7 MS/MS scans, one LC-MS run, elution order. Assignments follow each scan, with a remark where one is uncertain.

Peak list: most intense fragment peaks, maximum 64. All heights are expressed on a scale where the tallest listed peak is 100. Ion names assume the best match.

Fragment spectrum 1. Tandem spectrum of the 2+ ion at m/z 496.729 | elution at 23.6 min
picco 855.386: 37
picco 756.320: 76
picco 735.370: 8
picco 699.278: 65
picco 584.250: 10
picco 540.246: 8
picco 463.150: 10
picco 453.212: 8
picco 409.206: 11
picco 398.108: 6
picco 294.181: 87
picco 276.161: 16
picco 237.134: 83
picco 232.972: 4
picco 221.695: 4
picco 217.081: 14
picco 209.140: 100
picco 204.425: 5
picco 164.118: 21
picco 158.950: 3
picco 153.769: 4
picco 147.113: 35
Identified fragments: y1+ 147.11, y2+ 294.18, y3+ 409.21, y4+ 540.25, y6+ 756.32, y7+ 855.39, b2+ 237.13, b4+ 453.21, b5+ 584.25, b6+ 699.28, a2+ 209.14, int SE 217.08, int SEMD 463.15
What it could be: {"HVSEMDFK": 0.99}
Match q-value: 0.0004

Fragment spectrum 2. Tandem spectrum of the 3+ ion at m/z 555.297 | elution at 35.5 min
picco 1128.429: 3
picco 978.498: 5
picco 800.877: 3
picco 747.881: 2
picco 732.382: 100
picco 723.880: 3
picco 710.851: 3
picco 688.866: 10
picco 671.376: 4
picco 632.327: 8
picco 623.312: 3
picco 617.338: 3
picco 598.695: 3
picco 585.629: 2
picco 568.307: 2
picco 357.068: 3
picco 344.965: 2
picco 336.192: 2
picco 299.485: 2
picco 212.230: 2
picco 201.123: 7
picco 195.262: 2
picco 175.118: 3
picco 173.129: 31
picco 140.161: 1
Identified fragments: y1+ 175.12, y5+ 617.34, y8+ 978.50, y10++ 632.33, y11++ 688.87, y12++ 732.38, b2+ 201.12, b11-NH3++ 623.31, a2+ 173.13
What it could be: {"SLSIERPTYTNLNR": 0.90}
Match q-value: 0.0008; Taxon: Arabidopsis thaliana

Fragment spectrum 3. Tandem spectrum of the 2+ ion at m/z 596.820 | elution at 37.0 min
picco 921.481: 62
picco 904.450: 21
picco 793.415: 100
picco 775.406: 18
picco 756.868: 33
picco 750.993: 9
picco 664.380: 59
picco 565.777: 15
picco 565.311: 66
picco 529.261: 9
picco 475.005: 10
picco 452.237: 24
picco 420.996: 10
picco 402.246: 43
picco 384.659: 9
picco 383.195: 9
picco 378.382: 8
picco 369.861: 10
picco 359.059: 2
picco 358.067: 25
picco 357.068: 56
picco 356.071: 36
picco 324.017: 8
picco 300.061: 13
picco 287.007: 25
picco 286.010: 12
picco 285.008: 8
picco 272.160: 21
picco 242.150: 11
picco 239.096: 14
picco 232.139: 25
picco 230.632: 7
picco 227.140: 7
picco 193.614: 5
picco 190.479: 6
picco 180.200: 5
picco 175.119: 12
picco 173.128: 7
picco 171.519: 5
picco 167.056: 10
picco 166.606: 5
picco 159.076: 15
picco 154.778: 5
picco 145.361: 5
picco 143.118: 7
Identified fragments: y1+ 175.12, y2+ 232.14, y4+ 402.25, y5+ 565.31, y6+ 664.38, y7+ 793.42, y8+ 921.48, b2+ 159.08, b3+ 272.16, b5+ 529.26, y7-H2O+ 775.41, y8-NH3+ 904.45, y8-H2O++ 452.24, b4-NH3+ 383.20, int LQ 242.15
What it could be: {"TGLQEVYGIGR": 0.99}
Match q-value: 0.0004; Taxon: Arabidopsis thaliana

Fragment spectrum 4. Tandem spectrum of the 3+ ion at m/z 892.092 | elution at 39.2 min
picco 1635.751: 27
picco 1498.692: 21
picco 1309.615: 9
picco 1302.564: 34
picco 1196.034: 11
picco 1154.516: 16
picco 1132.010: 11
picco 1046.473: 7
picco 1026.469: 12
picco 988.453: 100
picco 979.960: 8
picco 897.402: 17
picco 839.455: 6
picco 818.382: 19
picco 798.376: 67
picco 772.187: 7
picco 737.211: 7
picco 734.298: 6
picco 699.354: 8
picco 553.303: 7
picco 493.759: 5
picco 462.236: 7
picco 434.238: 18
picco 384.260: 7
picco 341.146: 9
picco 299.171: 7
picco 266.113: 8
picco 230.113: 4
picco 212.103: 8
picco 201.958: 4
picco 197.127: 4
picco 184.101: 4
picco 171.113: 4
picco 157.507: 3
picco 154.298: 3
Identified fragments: y4+ 553.30, y10+ 1309.62, y13+ 1635.75, y13++ 818.38, y16++ 988.45, y19++ 1132.01, y21++ 1196.03, b2+ 171.11, b8+ 699.35, y16-NH3++ 979.96, int PN 212.10, int TQ 230.11, int GLGA 299.17, int PNE 341.15
What it could be: {"LGLGATADPNEPTQYDDVYTSYRK": 0.90}
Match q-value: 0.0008; Taxon: Arabidopsis thaliana

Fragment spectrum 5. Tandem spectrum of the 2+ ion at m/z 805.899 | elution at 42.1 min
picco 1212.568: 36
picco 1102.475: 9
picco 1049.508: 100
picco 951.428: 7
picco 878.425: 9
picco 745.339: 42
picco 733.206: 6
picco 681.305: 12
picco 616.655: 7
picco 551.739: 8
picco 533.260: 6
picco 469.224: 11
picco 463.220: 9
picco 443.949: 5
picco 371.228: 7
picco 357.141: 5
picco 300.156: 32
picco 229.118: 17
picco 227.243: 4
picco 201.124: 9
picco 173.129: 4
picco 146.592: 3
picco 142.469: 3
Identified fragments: y3+ 469.22, y5+ 681.31, y9+ 1049.51, y10+ 1212.57, b2+ 229.12, b3+ 300.16, a2+ 201.12, int EAVY 463.22
What it could be: {"VEAVYPTGIPDYMR": 0.90}
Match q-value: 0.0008

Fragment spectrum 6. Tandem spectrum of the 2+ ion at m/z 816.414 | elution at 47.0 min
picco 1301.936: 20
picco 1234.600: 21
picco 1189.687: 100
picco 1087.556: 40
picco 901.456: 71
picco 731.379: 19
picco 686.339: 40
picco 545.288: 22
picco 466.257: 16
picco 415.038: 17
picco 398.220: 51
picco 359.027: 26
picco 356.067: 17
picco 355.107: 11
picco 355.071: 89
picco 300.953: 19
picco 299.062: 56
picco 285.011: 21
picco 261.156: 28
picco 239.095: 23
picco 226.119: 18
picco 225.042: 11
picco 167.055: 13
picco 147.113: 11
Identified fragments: y1+ 147.11, y8+ 901.46, y9+ 1087.56, y10+ 1234.60, b2+ 261.16, b3+ 398.22, b4+ 545.29, b5+ 731.38, b11++ 686.34
What it could be: {"FLHFWPTDLDVNK": 0.99}
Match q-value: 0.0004

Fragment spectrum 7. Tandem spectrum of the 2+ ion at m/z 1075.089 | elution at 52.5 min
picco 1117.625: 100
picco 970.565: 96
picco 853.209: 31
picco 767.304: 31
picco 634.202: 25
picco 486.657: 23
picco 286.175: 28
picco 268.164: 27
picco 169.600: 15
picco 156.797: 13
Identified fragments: y9+ 970.57, y10+ 1117.63, b3+ 286.18, b3-H2O+ 268.16
What it could be: {"LATIMFQNIFPAIDINTVK": 0.60}

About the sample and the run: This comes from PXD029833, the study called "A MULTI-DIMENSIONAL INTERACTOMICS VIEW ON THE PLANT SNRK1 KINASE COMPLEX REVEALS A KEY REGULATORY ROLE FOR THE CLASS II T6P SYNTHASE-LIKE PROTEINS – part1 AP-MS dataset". Derived from Arabidopsis thaliana. Digestion protease: trypsin.